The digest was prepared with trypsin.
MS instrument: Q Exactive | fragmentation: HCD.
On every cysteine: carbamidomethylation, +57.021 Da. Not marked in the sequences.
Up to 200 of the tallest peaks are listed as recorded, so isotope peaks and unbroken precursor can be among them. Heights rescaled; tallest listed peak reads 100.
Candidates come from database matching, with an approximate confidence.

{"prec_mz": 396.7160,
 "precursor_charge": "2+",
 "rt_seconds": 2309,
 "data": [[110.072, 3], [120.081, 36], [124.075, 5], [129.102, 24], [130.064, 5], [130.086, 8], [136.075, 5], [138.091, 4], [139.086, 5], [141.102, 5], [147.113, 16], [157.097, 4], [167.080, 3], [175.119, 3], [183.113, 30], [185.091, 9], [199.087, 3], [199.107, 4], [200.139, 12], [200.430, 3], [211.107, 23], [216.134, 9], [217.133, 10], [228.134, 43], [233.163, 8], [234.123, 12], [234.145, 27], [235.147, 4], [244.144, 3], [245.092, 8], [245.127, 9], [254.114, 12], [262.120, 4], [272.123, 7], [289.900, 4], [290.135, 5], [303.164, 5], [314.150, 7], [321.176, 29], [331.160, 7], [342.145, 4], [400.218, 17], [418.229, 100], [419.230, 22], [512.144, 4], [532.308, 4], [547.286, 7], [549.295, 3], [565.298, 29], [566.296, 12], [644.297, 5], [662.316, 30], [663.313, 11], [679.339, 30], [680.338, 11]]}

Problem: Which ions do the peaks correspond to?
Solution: 147.11 y1, 234.15 y2, 321.18 y3, 418.23 y4, 565.30 y5, 679.34 y6, 228.13 b2, 129.10 y1-H2O, 130.09 y1-NH3, 216.13 y2-H2O, 303.16 y3-H2O, 400.22 y4-H2O, 547.29 y5-H2O, 662.32 y6-NH3, 211.11 b2-NH3, 200.14 a2, 157.10 int. PS-CO, 167.08 int. PS-H2O, 185.09 int. PS, 217.13 int. FP-CO, 234.12 int. NF-CO, 245.13 int. FP, 254.11 int. PSS-H2O, 262.12 int. NF, 272.12 int. PSS, 120.08 F immonium, 235.15 y2 isotope, 419.23 y4 isotope, 566.30 y5 isotope, 663.31 y6-NH3 isotope, 680.34 y6 isotope

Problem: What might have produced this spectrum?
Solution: INFPSSK 0.99